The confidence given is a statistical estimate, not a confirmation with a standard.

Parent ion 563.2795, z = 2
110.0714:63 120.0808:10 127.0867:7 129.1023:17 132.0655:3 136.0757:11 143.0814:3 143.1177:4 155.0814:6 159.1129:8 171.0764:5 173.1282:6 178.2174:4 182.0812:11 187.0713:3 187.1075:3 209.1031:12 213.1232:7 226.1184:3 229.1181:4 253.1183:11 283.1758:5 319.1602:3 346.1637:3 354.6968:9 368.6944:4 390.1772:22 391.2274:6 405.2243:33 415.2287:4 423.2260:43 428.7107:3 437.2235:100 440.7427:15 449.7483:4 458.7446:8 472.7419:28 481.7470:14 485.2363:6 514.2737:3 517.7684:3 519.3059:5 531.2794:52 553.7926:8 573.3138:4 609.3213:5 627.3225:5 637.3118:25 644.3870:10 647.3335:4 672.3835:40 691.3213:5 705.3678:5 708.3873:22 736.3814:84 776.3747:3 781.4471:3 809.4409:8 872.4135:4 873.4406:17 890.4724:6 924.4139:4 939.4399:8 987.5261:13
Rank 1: RVAM(ox)YVHAY (99%)
Precursor error: +0.7 ppm | Intensity explained: 62% | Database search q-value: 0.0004 | From protein: Proteasome subunit alpha type-3 (PSMA3, P25788) | Residues: 115-123 | Observed mass: 1124.544 Da
Fragment matches:
- immonium H, 110.0714
- immonium Y, 136.0757
- y1, 182.0812
- int(HA), 209.1031
- b4-NH3²⁺, 229.1181
- y2, 253.1183
- b5²⁺, 319.1602
- b6²⁺, 368.6944
- y3, 390.1772
- b7-NH3²⁺, 428.7107
- b7²⁺, 437.2235
- b8²⁺, 472.7419
- parent-CH4SO²⁺, 531.2794
- b5-CH4SO, 573.3138
- a5, 609.3213
- b5, 637.3118
- b6-CH4SO, 672.3835
- a6, 708.3873
- b6, 736.3814
- b7-CH4SO, 809.4409
- b7, 873.4406

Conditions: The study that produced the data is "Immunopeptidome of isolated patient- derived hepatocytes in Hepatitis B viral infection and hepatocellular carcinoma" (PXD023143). Sample source (organism): Homo sapiens. Recorded for this sample: extract: HLA-I bound peptides (immunoprecipitation). Protease digestion: not performed. Spectra were acquired by HCD fragmentation; the instrument was Orbitrap Fusion Lumos.